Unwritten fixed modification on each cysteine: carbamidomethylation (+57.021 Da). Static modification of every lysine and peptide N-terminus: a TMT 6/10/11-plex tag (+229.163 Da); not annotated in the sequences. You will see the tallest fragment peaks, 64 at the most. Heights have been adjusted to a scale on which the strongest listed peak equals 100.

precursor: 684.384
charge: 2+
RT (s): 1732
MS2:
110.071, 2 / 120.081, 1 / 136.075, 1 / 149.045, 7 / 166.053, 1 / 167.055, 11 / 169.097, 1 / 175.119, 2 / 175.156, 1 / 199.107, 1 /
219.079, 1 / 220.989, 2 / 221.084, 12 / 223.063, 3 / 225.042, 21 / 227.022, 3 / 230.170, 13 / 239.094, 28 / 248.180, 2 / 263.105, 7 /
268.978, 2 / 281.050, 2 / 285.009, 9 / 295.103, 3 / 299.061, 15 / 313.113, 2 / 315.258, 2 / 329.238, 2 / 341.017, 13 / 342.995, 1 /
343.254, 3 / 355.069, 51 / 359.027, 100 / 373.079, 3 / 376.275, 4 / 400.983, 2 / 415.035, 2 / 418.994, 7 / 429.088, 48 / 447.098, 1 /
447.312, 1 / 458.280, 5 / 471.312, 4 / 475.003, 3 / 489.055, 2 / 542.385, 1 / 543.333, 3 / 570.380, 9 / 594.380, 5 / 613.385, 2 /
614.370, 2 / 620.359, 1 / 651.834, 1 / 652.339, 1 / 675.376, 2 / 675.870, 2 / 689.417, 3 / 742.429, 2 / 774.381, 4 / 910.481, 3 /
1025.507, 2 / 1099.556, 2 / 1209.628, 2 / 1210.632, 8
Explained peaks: 376.275 y1; 447.312 y2; 594.380 y3; 910.481 y6; 1025.507 y7; 343.254 b1; 458.280 b2; 774.381 b5; 315.258 a1; 675.376 p-H2O++; 675.870 p-NH3++; 120.081 imm. F; 230.170 intact tag
Peptide matches:
* IDNSDFAK [about even]
Measured neutral mass: 1366.753 Da

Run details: The sample analysed here came from Oceanidesulfovibrio marinus. The sample: run type: fraction series; strain: CS1; material: cells. Proteolytic enzyme: trypsin. The instrument in this experiment was Q Exactive Plus; ions were fragmented by HCD.